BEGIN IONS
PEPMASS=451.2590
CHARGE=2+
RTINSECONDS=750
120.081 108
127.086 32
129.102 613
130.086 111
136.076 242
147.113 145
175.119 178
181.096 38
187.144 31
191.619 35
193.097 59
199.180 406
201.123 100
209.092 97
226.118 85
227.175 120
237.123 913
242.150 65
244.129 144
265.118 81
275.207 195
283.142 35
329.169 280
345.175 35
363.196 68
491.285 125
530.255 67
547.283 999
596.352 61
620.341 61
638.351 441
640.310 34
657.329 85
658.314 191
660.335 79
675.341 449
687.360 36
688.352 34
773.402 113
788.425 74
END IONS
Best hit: IIQPSSTR [secure, 99%]
Modifications: none; Formula: C38H68N12O13; Theoretical neutral mass: 900.5029 Da; Mass error: +0.6 ppm; Intensity explained: 43%; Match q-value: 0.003; Observed mass: 900.503 Da; Residues the ladder does not order: P4-S5, S6-T7
Peaks accounted for: [(175.119, "y_1"), (199.180, "a_2"), (226.118, "internal QP"), (227.175, "b_2"), (242.150, "internal IQ"), (329.169, "y_6-H2O++"), (363.196, "y_3"), (530.255, "y_5-NH3"), (547.283, "y_5"), (657.329, "y_6-H2O"), (658.314, "y_6-NH3"), (675.341, "y_6"), (788.425, "y_7")]

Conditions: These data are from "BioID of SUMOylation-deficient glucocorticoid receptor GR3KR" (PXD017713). Sample origin: Homo sapiens. Sample details: strain: Flp-In 293 T-REx; material: cells; genotype: BirA*-GR3KR SUMOylation-deficient glucocorticoid receptor (K277,293,703R), tetracycline-inducible; treatment: vehicle (ethanol); time: 6 h; extract: Strep-Tactin biotin pull-down. The protein sample was treated with trypsin for digestion. Instrument: LTQ Orbitrap Elite; fragmentation: HCD.